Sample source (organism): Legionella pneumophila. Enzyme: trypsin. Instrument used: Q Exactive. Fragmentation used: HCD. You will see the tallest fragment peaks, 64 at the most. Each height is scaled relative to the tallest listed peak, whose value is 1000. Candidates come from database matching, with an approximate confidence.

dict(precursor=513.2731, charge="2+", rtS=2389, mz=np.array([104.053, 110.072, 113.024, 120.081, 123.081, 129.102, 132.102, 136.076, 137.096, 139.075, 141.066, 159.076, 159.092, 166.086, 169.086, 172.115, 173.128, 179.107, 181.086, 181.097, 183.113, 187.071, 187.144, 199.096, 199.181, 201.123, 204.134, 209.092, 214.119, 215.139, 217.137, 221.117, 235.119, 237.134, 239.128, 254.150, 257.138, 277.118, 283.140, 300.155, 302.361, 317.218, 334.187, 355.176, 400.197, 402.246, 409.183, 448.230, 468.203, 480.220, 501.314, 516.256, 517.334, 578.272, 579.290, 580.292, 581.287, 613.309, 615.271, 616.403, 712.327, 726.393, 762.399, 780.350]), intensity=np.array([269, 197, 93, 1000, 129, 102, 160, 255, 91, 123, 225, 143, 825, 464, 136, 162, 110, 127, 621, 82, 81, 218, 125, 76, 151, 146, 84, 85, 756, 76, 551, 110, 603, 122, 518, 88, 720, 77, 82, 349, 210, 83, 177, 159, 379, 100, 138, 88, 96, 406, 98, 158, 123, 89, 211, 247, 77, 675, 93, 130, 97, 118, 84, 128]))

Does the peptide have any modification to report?
No, nothing to report.

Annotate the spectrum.
y1 +F: 166.086
y4 +HVN: 516.256
y5 +P: 613.309
y6 +L: 726.393
b2 +AD: 187.071
b3 +L: 300.155
a2: 159.076
PHV internal: 334.187
PHVN internal: 448.230
H immonium: 110.072
F immonium: 120.081

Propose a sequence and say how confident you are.
#1 ADLLPHVNF 98%

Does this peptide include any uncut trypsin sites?
None.

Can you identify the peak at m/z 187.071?
Assignment for m/z 187.071: b2, i.e. the first 2 residues (AD), charge 1+.

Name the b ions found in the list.
b2 and b3.

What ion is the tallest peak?
It is F immonium at m/z 120.081: the immonium ion of phenylalanine.